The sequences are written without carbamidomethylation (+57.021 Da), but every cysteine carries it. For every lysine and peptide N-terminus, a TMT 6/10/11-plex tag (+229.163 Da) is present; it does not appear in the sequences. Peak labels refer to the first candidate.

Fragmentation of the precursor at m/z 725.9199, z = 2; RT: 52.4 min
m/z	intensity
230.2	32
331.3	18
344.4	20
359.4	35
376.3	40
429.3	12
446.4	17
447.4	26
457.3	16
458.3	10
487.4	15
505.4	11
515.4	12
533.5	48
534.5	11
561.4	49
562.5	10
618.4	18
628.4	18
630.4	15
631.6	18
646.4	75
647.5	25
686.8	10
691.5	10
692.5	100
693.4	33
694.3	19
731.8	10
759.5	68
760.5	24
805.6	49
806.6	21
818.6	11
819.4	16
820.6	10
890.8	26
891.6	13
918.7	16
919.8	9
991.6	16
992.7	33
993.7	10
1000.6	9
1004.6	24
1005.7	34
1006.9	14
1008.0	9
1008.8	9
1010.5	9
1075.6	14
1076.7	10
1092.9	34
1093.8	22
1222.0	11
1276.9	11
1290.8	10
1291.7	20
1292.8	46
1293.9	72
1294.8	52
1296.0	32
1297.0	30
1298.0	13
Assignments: a1 = 331.3, b1 = 359.4, y1 = 376.3, y2-H2O or b2-NH3 = 429.3, b2 = 446.4, y2 = 447.4, a3 = 505.4, b3-H2O = 515.4, b3 = 533.5, b3 13C = 534.5, y3 = 561.4, y3 13C = 562.5, a4 = 618.4, b4-H2O = 628.4, b4 = 646.4, b4 13C = 647.5, y4 = 692.5, y4 13C = 693.4, b5 = 759.5, b5 13C = 760.5, y5 = 805.6, y5 13C = 806.6, y6 = 918.7, y6 13C = 919.8, b7 = 1004.6, y7 = 1005.7, b8 = 1075.6, b8 13C = 1076.7, y8 = 1092.9, y8 13C = 1093.8
Call: ESSLIMNAK
Match probability: 99%
Other possibilities: none in contention
Matched intensity: 57% | Observed mass: 1449.825 Da

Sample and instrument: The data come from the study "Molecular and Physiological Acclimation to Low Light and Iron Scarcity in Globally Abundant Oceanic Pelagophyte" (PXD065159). Organism of origin: Pelagomonas calceolata. Experimental condition: strain: CCMP1756; material: cells; medium: Aquil synthetic seawater; mixed conditions: iron replete, deplete and resupply at high and low light, day and night, plus pooled reference; fraction: 10. Cleaved with trypsin. For these measurements the instrument was LTQ Orbitrap Velos and fragmentation was done by CID. Expect fragment mass errors of up to 0.5 m/z.